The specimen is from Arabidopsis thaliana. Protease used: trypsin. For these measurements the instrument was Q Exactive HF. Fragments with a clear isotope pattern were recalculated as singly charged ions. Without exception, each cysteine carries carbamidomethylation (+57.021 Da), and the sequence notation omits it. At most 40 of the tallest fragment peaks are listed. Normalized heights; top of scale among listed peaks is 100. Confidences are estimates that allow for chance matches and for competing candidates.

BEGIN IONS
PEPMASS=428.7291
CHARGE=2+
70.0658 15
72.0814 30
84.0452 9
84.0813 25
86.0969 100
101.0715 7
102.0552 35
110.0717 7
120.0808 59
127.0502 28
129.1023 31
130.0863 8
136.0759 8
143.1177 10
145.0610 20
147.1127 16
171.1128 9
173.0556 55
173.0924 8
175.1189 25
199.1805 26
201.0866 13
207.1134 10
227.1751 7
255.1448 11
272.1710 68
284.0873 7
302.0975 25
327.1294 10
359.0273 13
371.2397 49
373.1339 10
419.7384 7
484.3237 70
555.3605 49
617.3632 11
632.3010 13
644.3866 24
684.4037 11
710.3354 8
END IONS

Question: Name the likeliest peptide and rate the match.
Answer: GDEALVPR [very high, 99%]

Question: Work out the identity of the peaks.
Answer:
| m/z | ion |
|---|---|
| 175.12 | y1 |
| 272.17 | y2 |
| 371.24 | y3 |
| 484.32 | y4 |
| 555.36 | y5 |
| 684.40 | y6 |
| 173.06 | b2 |
| 302.10 | b3 |
| 373.13 | b4 |
| 255.14 | y2-17 |
| 284.09 | b3-18 |
| 145.06 | a2 |
| 173.09 | int(EA-28) |
| 201.09 | int(EA) |
| 70.07 | Imm-P |
| 72.08 | Imm-V |
| 84.05 | Imm-E-18 |
| 86.10 | Imm-L/I |
| 102.06 | Imm-E |